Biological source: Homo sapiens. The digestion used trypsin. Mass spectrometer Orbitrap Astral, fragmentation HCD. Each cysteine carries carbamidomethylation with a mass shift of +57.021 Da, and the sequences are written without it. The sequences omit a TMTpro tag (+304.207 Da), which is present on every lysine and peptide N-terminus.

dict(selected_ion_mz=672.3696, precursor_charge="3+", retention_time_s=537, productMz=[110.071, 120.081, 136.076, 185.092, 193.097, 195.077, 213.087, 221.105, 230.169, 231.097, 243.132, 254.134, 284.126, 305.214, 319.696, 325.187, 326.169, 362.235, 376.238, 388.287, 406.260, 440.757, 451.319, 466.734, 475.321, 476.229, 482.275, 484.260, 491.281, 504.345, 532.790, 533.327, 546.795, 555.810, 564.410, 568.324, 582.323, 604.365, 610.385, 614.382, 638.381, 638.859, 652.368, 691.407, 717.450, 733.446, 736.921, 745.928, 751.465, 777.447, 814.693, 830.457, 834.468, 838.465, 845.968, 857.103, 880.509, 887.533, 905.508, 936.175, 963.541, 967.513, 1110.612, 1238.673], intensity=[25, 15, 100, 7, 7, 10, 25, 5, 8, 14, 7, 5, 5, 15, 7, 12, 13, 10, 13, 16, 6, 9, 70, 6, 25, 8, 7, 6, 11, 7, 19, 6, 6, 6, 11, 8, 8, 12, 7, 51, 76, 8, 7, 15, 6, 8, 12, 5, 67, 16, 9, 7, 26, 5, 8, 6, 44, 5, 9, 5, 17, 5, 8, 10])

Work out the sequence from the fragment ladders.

Precursor (3+) at m/z 672.3696: neutral mass 2014.087 Da.

y series, read from the C-terminus, starting from water plus a proton (19.018):
y1 451.319: +432.301 = K(+304.21)
y2 614.382: +163.063 = Y
y3 777.447: +163.065 = Y
y4 834.468: +57.021 = G
y5 905.508: +71.040 = A
The whole peptide (MH+) lies 1109.59 above the last y ion, matching a gap (residues unknown)

b series (read from the N-terminus; start 1.007, a proton):
b1 362.235: +361.228 = G with the terminal +304.21
b2 475.321: +113.086 = L/I
b3 638.381: +163.060 = Y
b4 751.465: +113.084 = L/I
b5 880.509: +129.044 = E
b7 1110.612: +230.103 = a gap that fits E + T, or M + V (order open)
b? 1238.673: +128.061 = a gap that fits Q, or A + G (order open)
(MH+ - H2O) less the final b ion: 758.41 = a gap (residues unknown)

Partial sequence: GLYLE{230.103}AGYYK. L = Leu or Ile.

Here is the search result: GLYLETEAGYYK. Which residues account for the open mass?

230.103: TE, 230.090 by calculation
The whole peptide comes to 2014.091 Da, against 2014.087 measured.

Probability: 99%
Assignments: 136.076 immonium Y, 213.087 internal ET-H2O, 231.097 internal ET, 243.132 internal LE, 305.214 intact tag, 362.235 b1+, 451.319 y1+, 475.321 b2+, 610.385 a3+, 614.382 y2+, 638.381 b3+, 751.465 b4+, 777.447 y3+, 834.468 y4+, 880.509 b5+, 905.508 y5+, 963.541 b6-H2O+, 1110.612 b7+, 1238.673 b9+